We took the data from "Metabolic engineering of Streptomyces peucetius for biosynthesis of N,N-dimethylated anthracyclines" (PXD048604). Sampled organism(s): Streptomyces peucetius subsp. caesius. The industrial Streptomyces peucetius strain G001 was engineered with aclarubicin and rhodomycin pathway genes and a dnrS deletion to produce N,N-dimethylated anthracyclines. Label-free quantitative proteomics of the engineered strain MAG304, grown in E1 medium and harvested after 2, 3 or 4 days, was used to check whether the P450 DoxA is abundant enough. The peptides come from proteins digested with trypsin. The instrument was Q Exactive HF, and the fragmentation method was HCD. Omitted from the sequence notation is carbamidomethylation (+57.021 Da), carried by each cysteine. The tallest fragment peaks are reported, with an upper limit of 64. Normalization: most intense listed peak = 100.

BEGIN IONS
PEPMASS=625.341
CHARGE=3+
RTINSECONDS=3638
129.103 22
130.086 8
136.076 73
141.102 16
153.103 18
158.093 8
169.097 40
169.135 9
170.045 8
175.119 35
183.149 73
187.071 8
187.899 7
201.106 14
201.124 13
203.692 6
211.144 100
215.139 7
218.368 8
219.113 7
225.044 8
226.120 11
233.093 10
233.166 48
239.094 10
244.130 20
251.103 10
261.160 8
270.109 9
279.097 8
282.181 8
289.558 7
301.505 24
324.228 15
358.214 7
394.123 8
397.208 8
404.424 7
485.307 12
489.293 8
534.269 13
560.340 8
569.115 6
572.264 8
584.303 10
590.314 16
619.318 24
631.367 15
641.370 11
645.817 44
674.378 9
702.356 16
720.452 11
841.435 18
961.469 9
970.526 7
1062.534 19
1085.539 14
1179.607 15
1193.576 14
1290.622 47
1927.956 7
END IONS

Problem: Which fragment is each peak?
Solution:
- y1 +R, 175.119
- y3 +WK, 489.293
- y5 +AA, 631.367
- y9, 1062.534
- y10 +M, 1193.576
- y11 +P, 1290.622
- y11++, 645.817
- y12++ +L, 702.356
- b2 +FL, 261.160
- b3 +P, 358.214
- y1-NH3, 158.093
- b15-H2O++, 841.435
- a2, 233.166
- int. LPL, 324.228

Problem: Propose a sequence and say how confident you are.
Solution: FLPLLPMTSNEAAWKR
How sure: 0.99

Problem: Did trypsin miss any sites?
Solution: Yes; the enzyme missed 1, after K15.

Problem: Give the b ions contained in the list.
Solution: b2 and b3.

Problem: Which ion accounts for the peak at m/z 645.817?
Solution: m/z 645.817, ion y11++, the last 11 residues (PMTSNEAAWKR), charge 2+.

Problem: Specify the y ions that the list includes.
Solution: y1, y3, y5, y9, y10, y11 and y12.